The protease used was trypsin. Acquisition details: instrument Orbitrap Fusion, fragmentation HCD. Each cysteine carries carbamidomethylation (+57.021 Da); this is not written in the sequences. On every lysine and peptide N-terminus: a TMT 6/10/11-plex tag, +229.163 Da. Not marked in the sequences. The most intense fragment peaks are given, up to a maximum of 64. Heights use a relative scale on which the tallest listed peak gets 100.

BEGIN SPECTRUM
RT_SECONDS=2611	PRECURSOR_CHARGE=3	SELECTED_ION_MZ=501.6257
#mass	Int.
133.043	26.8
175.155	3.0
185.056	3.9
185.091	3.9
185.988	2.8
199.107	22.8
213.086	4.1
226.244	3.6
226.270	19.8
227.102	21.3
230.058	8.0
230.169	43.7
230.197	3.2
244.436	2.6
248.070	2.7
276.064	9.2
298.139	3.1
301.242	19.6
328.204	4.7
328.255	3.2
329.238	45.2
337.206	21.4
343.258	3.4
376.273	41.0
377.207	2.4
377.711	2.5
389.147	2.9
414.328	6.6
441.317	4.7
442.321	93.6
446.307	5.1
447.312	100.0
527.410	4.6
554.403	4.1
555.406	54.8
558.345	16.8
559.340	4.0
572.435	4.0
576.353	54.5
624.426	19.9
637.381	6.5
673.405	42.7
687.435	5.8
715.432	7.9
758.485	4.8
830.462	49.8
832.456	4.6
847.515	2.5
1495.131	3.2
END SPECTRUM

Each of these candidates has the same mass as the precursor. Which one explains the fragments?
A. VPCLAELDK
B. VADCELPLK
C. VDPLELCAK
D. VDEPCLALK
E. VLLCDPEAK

Pick E, VLLCDPEAK. Count the b and y ions that match: 2 for A, 2 for B, 3 for C, 2 for D and 10 for E.

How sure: firm, 99%
Peak assignments: 133.043 = immonium C(cam) | 185.091 = DP-CO internal | 199.107 = PE-CO internal | 213.086 = DP internal | 227.102 = PE internal | 230.169 = cleaved tag | 248.070 = CD-CO internal | 276.064 = CD internal | 298.139 = PEA internal | 301.242 = a1 | 328.204 = y4-H2O^2 | 329.238 = b1 | 337.206 = y4^2 | 376.273 = y1 | 389.147 = LCD internal | 414.328 = a2 | 442.321 = b2 | 447.312 = y2 | 527.410 = a3 | 555.406 = b3 | 558.345 = y3-H2O | 576.353 = y3 | 673.405 = y4 | 715.432 = b4 | 830.462 = b5